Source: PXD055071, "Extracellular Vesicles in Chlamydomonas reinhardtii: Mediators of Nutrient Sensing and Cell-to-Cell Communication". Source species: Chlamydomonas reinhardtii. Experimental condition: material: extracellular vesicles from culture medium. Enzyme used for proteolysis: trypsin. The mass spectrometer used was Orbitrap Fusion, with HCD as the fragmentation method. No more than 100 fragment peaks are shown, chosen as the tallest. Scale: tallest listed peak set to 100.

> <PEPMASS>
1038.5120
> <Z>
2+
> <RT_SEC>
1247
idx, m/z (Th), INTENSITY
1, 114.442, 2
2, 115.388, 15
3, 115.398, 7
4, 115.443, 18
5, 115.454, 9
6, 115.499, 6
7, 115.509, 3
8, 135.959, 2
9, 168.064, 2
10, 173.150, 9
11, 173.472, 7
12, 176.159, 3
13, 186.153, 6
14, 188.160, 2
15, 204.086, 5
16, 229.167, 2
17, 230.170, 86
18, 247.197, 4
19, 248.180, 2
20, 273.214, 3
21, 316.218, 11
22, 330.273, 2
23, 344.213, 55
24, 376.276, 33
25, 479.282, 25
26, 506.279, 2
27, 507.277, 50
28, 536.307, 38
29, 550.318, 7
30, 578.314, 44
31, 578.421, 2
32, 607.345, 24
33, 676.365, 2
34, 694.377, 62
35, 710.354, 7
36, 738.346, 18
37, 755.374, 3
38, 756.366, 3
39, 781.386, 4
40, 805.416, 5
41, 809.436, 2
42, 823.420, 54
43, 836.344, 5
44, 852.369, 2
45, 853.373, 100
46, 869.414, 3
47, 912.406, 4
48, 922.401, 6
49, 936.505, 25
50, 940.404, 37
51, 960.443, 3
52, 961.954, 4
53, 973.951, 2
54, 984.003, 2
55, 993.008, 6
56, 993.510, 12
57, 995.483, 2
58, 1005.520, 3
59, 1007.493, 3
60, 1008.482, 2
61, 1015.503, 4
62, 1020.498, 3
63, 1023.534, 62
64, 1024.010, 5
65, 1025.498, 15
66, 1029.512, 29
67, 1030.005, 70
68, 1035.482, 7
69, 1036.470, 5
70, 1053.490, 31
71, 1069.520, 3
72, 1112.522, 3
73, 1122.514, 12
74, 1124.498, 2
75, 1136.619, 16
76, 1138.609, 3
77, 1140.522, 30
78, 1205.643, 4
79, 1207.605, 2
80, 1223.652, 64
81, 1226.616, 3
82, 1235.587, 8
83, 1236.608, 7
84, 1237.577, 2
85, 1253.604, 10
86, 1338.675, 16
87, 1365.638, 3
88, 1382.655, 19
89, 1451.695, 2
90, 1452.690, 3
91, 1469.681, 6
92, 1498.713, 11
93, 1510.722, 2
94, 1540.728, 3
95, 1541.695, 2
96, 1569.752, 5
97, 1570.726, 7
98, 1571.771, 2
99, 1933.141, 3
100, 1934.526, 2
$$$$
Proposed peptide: (tmt)-NYAC(cam)DSLSIESAC(cam)K(tmt) (0.99)
PTMs: a TMT 6/10/11-plex tag on the N-terminus, carbamidomethylation on C4, carbamidomethylation on C13 and a TMT 6/10/11-plex tag on K14
Theoretical neutral mass: 2075.0069 Da
Matched intensity: 83%
Backbone bonds with an ion: 13 of 13
Protein match: Uncharacterized protein (CHLRE_16g680250v5, A0A2K3CV38)
Location: 87-100
Observed mass: 2075.009 Da
What each peak is:
  230.170 intact tag
  316.218 a1
  344.213 b1
  376.276 y1
  479.282 a2
  507.277 b2
  536.307 y2
  550.318 a3
  578.314 b3
  607.345 y3
  676.365 y4-18
  694.377 y4
  710.354 a4
  738.346 b4
  805.416 y5-18
  823.420 y5
  836.344 b5-17
  853.373 b5
  912.406 a6
  922.401 b6-18
  936.505 y6
  940.404 b6
  1005.520 y7-18
  1023.534 y7
  1025.498 a7
  1029.512 precursor-18^2
  1030.005 precursor-17^2
  1035.482 b7-18
  1036.470 b7-17
  1053.490 b7
  1112.522 a8
  1122.514 b8-18
  1136.619 y8
  1140.522 b8
  1205.643 y9-18
  1223.652 y9
  1235.587 b9-18
  1253.604 b9
  1338.675 y10
  1382.655 b10
  1469.681 b11
  1498.713 y11
  1540.728 b12
  1569.752 y12